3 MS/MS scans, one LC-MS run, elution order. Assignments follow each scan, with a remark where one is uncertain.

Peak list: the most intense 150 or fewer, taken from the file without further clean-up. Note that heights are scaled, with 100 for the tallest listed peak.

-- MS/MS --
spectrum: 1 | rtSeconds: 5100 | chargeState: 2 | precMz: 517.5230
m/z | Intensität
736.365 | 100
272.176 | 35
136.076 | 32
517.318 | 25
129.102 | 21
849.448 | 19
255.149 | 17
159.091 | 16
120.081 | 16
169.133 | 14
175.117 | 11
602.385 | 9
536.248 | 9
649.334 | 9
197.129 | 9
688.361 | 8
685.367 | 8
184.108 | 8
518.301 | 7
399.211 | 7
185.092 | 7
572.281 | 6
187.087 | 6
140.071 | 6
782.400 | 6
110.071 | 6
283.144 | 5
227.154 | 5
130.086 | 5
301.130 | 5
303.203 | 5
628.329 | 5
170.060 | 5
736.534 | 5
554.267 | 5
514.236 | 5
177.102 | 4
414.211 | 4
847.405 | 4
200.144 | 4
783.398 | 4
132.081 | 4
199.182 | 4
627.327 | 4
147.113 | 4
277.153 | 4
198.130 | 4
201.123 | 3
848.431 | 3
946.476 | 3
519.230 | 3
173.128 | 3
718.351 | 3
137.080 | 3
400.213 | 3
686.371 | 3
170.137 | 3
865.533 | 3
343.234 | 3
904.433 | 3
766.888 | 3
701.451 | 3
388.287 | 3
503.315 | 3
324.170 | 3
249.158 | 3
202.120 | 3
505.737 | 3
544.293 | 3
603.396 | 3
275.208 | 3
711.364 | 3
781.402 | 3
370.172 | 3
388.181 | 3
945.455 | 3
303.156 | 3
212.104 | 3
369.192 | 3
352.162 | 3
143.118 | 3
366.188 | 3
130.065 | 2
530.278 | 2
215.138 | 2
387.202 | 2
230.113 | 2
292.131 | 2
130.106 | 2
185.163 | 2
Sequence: none found
A peptide near this m/z would explain some peaks: YHISALYVVDLKK, charge 3, m/z 516.96; its peaks: y1 at 147.113, y2 at 275.208, b2 at 301.130, b3 at 414.211, y4 at 503.315, b5 at 572.281, y5 at 602.385, b6 at 685.367, y6 at 701.451, b7 at 848.431

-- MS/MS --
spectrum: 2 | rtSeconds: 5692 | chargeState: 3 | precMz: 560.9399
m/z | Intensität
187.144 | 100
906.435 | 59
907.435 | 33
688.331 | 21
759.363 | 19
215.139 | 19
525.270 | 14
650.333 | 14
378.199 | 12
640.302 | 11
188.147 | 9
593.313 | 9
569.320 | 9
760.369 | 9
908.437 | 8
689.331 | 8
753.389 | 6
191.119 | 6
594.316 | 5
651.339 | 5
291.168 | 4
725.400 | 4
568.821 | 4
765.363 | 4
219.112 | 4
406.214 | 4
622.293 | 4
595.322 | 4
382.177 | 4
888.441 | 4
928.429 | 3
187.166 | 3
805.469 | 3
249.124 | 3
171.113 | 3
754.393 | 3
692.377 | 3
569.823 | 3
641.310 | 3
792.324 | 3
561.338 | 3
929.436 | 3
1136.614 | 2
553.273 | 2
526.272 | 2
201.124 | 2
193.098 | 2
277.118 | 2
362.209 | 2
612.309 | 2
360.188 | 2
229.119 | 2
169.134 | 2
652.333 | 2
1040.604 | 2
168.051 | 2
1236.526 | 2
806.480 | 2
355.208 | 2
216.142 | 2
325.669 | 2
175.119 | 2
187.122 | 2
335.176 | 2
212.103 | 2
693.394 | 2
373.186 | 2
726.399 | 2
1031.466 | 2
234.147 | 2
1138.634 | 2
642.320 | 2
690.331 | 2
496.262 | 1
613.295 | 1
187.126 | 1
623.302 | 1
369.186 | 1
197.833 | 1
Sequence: DRPPSSIYDPFAGMK, 90%
Theoretical neutral mass: 1679.7977 Da; Bond coverage: 8 of 14; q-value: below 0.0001; Taxon: Mus musculus
Labelled peaks: y6++ at 325.669, y3 at 335.176, b3 at 369.186, y4 at 406.214, b5 at 553.273, a6 at 612.309, b6-H2O at 622.293, b6-H2O iso1 at 623.302, b6 at 640.302, b6 iso1 at 641.310, y6 at 650.333, y6 iso1 at 651.339, a7 at 725.400, a7 iso1 at 726.399, b7 at 753.389, b7 iso1 at 754.393, y7 at 765.363, y8 at 928.429, y8 iso1 at 929.436, b9 at 1031.466
Probable second peptide in the scan: TIFAYFSGSK, charge 2, m/z 560.79; its peaks: b2 at 215.139, y2 at 234.147, y3 at 291.168, b3 at 362.209, y4 at 378.199, y5 at 525.270, y6 at 688.331, y7 at 759.363, y8 at 906.435

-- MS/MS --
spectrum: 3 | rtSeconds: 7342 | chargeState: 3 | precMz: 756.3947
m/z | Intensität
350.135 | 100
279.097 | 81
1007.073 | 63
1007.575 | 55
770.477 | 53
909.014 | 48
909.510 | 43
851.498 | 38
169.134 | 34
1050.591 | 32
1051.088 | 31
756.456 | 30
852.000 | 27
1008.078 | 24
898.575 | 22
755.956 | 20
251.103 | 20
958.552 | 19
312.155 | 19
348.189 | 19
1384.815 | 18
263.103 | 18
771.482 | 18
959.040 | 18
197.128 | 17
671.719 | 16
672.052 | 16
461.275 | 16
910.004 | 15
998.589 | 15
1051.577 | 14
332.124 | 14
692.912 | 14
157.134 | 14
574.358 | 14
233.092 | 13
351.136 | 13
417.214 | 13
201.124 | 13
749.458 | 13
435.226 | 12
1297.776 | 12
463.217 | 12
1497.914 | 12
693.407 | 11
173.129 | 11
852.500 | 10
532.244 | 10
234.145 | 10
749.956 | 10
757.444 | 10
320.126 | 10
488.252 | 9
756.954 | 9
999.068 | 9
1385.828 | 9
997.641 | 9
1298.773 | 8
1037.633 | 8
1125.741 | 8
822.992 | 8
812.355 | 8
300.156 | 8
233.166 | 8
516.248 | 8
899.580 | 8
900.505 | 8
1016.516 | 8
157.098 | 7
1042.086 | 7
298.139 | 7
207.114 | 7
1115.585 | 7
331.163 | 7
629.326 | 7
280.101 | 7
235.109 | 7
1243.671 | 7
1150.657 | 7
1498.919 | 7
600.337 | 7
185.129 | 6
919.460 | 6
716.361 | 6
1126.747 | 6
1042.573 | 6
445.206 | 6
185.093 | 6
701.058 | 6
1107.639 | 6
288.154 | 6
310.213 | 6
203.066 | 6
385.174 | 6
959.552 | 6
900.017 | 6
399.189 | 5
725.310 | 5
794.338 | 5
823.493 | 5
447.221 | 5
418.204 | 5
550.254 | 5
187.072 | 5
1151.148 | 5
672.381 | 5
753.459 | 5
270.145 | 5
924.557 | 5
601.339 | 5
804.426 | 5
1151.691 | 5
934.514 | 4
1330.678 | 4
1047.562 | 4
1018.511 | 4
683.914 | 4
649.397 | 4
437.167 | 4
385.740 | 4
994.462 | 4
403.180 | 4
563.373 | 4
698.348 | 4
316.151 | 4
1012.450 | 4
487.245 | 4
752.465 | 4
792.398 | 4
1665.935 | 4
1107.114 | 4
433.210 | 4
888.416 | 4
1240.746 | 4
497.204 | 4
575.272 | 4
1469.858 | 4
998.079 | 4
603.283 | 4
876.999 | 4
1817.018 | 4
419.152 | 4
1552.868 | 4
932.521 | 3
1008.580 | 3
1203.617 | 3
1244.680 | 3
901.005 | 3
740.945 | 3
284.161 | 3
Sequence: no peptide assigned

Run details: Sample origin: Mus musculus. Cleaved with trypsin. Fragmentation by HCD; spectra measured on Orbitrap Exploris 480.